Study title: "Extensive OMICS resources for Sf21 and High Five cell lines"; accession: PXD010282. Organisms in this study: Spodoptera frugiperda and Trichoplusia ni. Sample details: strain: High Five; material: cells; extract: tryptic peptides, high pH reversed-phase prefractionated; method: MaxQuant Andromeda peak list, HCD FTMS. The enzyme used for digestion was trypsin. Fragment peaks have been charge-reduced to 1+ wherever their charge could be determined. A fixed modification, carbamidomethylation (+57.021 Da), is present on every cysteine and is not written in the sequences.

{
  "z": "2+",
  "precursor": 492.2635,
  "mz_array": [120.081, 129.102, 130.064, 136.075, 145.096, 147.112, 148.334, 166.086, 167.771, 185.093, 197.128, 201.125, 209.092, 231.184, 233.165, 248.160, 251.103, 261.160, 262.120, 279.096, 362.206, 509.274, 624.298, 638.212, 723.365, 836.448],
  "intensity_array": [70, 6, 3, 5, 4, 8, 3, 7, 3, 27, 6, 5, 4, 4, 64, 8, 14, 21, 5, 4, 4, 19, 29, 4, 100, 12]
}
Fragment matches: y6 723.365, imm. F 120.081, a2 233.165, y5 624.298, b2 261.160, y4 509.274, y7 836.448, y2 248.160, y1 147.112, y1-H2O 129.102, FN internal 262.120, y3 362.206
Call: FLVDFNTK (almost certain, 99%)
Modified residues: none; Precursor error: +0.1 ppm; Explained intensity: 79%; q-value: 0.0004; Precursor neutral mass: 982.512 Da